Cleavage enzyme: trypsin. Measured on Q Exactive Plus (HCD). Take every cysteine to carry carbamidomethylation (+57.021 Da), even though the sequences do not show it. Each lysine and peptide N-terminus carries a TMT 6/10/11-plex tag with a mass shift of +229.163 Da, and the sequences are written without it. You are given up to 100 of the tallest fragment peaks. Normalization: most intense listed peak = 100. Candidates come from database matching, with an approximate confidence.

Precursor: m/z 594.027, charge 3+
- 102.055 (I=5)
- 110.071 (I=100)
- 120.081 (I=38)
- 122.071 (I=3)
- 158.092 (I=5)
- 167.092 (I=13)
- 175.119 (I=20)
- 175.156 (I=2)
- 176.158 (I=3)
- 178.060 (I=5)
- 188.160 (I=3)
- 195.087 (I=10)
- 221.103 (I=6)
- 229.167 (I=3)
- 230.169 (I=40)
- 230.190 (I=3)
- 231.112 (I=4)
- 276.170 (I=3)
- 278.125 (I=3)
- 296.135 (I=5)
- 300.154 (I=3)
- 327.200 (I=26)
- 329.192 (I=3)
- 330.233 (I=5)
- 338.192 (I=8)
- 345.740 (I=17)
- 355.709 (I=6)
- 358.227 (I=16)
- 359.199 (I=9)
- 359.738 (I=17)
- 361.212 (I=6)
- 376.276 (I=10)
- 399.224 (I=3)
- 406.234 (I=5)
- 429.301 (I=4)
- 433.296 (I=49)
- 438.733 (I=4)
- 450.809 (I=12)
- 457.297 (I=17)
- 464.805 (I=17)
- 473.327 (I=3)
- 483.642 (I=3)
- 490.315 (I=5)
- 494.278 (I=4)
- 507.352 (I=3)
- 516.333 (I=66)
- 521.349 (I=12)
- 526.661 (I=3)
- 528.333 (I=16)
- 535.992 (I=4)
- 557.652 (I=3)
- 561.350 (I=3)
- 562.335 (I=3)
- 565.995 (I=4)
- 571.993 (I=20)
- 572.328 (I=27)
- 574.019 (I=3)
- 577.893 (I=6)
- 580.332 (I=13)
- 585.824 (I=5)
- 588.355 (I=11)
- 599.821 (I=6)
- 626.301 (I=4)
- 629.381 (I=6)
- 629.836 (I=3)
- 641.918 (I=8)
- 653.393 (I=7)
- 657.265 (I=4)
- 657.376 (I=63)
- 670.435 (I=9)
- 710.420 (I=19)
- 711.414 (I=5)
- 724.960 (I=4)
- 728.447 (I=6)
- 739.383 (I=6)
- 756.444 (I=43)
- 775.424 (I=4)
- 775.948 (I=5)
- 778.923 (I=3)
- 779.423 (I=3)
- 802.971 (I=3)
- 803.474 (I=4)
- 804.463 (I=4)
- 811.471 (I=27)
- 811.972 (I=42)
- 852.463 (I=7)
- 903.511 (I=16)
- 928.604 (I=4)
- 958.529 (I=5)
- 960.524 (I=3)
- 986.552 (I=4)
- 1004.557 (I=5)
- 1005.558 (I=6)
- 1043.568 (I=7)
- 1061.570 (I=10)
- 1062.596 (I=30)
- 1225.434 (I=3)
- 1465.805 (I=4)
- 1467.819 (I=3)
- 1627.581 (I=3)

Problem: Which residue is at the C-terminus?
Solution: Arginine, R.

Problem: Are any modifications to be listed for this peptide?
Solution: Modifications to report: none.

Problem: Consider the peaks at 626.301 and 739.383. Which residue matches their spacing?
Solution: The separation is 113.082, consistent with leucine or isoleucine (L/I) at residue mass 113.084.

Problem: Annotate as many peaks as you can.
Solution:
102.06,imm. E
110.07,imm. H
158.09,y1-NH3+
175.12,y1+
230.17,cleaved tag
359.74,b2++
361.21,b1+
464.81,b4++
521.35,b5++
577.89,b6++
588.36,precursor-NH3+++
626.30,y5+
641.92,b7++
670.44,b8++
739.38,y6+
803.47,b10++
852.46,y7+
928.60,b4+
1062.60,y9+

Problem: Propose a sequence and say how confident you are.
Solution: MKPILLQGHER
Match confidence: confident

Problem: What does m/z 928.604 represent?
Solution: m/z 928.604 represents b4+, namely the first 4 residues (MKPI), charge 1+.

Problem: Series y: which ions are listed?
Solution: y1, y5, y6, y7 and y9.

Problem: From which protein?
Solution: Eukaryotic translation initiation factor 3 subunit I (EIF3I, E1C6T8), residues 1 to 11.